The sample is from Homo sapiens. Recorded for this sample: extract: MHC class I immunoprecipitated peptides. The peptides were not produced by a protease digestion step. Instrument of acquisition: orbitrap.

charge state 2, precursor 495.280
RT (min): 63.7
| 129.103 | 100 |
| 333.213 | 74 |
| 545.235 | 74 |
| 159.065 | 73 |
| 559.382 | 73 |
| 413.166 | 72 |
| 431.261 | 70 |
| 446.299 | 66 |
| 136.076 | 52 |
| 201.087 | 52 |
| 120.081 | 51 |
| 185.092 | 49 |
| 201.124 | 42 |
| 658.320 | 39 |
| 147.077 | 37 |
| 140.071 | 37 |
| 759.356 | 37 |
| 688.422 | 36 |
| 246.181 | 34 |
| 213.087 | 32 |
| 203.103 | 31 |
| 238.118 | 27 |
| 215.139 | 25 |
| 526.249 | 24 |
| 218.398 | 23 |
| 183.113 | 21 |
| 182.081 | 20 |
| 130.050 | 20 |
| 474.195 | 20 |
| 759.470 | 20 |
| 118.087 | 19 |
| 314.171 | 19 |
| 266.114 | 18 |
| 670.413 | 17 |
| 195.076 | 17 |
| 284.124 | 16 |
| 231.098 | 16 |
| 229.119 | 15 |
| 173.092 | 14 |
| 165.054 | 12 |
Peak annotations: y1 +V at 118.087, y2 +K at 246.181, y3 +S at 333.213, y4 +L at 446.299, y5 +L at 559.382, y6 +E at 688.422, y7 +A at 759.470, b2 +ET at 231.098, y4-NH3++ at 215.139, y6-H2O at 670.413, b2-H2O at 213.087, b3-H2O at 284.124, b4-H2O at 413.166, b5-H2O at 526.249, a2 at 203.103, internal AEL at 314.171
Candidates:
#1 ETAELLSKV (confident)
Modified residues: none; Elemental formula: C43H76N10O16; Calculated mass: 988.5441 Da; Share of listed intensity explained: 38%; Backbone bonds with an ion: 7 of 8; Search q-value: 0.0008; Organism: Homo sapiens; Residues the ladder does not order: E1-T2